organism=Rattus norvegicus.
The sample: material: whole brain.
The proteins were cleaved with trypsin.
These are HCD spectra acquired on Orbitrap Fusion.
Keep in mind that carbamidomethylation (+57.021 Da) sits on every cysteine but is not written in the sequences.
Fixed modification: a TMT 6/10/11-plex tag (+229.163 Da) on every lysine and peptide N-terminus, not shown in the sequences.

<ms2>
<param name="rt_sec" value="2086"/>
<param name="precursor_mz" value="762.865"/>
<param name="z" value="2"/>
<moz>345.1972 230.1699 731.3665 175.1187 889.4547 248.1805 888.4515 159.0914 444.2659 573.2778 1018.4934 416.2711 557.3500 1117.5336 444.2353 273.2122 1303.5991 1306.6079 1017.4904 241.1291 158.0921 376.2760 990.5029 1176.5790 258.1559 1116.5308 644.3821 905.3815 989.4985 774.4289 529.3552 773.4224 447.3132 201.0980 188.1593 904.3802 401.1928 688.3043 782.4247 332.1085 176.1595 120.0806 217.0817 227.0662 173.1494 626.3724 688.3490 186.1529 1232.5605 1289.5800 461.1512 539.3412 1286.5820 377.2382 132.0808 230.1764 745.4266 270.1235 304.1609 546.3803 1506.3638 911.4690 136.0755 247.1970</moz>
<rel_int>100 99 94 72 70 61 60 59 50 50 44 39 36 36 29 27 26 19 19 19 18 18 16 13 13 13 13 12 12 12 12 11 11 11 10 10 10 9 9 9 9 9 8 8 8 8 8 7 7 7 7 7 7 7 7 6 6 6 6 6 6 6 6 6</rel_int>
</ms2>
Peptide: DVLSEDEWM[+15.9949]R, confident, 99%
Modified residues: oxidation on M9
Molecular formula: C62[13C]4H102N15[15N]O23S
Calculated mass: 1523.7129 Da
Backbone bonds with an ion: 8 of 9
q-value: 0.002
Observed mass: 1523.715 Da
Residues whose order the peaks leave open: W8-M9
Assigned peaks:
  175.1187 y1
  345.1972 b1
  444.2659 b2
  557.3500 b3
  644.3821 b4
  773.4224 b5
  888.4515 b6
  1017.4904 b7
  158.0921 y1-NH3
  258.1559 y2-CH4SO
  444.2353 y3-CH4SO
  573.2778 y4-CH4SO
  688.3043 y5-CH4SO
  904.3802 y7-CH4SO
  1116.5308 y9-CH4SO
  539.3412 b3-H2O
  626.3724 b4-H2O
  416.2711 a2
  529.3552 a3
  745.4266 a5
  989.4985 a7
  332.1085 int(SED)
  461.1512 int(SEDE)
  159.0914 immonium W
  230.1699 intact tag